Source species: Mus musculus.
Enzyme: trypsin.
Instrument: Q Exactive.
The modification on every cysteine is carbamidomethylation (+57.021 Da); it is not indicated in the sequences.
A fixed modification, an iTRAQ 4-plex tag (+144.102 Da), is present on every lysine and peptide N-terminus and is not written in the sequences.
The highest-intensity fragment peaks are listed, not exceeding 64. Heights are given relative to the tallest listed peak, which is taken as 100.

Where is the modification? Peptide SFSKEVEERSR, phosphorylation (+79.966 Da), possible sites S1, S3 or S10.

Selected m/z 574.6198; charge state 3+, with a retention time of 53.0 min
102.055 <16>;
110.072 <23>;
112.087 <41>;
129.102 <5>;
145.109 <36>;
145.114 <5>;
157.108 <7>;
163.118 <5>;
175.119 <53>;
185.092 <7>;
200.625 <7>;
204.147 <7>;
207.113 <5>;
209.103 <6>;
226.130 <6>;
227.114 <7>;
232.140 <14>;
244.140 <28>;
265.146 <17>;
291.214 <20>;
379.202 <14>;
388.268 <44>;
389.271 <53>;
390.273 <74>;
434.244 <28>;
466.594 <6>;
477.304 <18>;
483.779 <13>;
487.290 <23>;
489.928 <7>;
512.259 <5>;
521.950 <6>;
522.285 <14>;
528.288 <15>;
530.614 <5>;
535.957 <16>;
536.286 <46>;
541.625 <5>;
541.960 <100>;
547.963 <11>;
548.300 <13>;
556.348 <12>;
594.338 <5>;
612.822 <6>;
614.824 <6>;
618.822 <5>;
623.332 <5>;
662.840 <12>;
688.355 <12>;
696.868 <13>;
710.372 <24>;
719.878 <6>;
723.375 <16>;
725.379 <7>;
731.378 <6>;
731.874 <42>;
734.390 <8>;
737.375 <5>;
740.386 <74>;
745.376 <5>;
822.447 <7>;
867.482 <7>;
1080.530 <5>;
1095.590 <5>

The signal assigned to b5^2+ at 434.244, b6^2+ at 483.779 and b7^2+ at 548.300 is compatible with S10 and not with S3. b1 at 232.140, b5^2+ at 434.244 and b6^2+ at 483.779: consistent with S10, not with S1. So it is S10: SFSKEVEERS[+79.9663]R.

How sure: very strong, 99%
Annotation: {"541.960": "parent-H3PO4^3+", "175.119": "y1", "112.087": "R-NH3 immonium", "145.109": "tag ion", "244.140": "y2-H3PO4", "434.244": "b5^2+", "265.146": "y4-H3PO4^2+", "102.055": "E immonium", "232.140": "b1", "379.202": "y6-H3PO4^2+", "696.868": "y10-H3PO4^2+", "483.779": "b6^2+", "548.300": "b7^2+", "204.147": "a1", "867.482": "b5", "725.379": "b10-H3PO4^2+", "157.108": "y1-H2O", "200.625": "y3-H3PO4^2+", "612.822": "b8^2+", "1095.590": "b7", "623.332": "y9-H3PO4^2+"}